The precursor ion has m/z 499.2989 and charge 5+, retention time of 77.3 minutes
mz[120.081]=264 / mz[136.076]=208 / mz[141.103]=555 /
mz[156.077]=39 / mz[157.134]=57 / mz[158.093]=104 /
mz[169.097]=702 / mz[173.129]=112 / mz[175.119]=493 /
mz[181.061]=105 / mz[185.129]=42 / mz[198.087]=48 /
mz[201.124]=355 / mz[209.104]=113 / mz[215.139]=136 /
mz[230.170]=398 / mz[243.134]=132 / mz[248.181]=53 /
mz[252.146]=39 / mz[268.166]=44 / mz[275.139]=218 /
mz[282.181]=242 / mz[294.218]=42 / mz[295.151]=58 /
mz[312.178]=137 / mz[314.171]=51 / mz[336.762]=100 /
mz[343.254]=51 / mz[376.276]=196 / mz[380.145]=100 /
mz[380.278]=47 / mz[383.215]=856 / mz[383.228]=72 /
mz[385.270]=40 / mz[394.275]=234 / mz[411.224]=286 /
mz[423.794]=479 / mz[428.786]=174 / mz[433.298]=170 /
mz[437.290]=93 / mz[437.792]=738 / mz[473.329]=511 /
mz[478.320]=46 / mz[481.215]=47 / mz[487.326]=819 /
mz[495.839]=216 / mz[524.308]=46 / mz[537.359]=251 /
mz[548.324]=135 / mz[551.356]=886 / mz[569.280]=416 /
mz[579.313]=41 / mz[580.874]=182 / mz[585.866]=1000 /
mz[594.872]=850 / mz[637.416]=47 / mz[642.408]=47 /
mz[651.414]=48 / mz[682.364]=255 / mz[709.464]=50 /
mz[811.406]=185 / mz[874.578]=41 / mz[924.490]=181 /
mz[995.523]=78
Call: [TMT6plex]-K[TMT6plex]ISSVQSIVPALEIAN[Deamidated]AHR
Match probability: 99%
Other contenders: none in contention
Precursor error: +2.1 ppm; Explained intensity: 75%; Bonds covered: 15 of 18; From protein: 60 kDa heat shock protein, mitochondrial (Hspd1, P63038); Observed mass: 2491.458 Da; Order taken from the database: I2-S3, V9-P10, A15-N16
Ion assignments:
141.103 → internal PA-CO
157.134 → internal AL-CO
158.093 → y1-NH3
169.097 → internal PA
173.129 → internal IS-CO
175.119 → y1
185.129 → internal AL
201.124 → internal IS
209.104 → internal AH
215.139 → internal LE-CO
230.170 → tag ion
243.134 → internal LE
268.166 → internal VPA
282.181 → internal PAL
294.218 → b1(2+)
295.151 → y2-NH3
312.178 → y2
314.171 → internal ALE
383.215 → y3
385.270 → b3-H2O(2+)
394.275 → b3(2+)
411.224 → internal PALE
428.786 → b4-H2O(2+)
437.792 → b4(2+)
478.320 → b5-H2O(2+)
481.215 → y4-NH3
487.326 → b5(2+)
524.308 → internal PALEI
551.356 → b6(2+)
569.280 → y5
585.866 → b7-H2O(2+)
594.872 → b7(2+)
642.408 → b8-H2O(2+)
651.414 → b8(2+)
682.364 → y6
811.406 → y7
874.578 → b4
924.490 → y8
995.523 → y9

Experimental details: The sample was prepared from Mus musculus. Sample details: material: liver. The peptides result from digestion with trypsin. For these measurements the instrument was Q Exactive HF.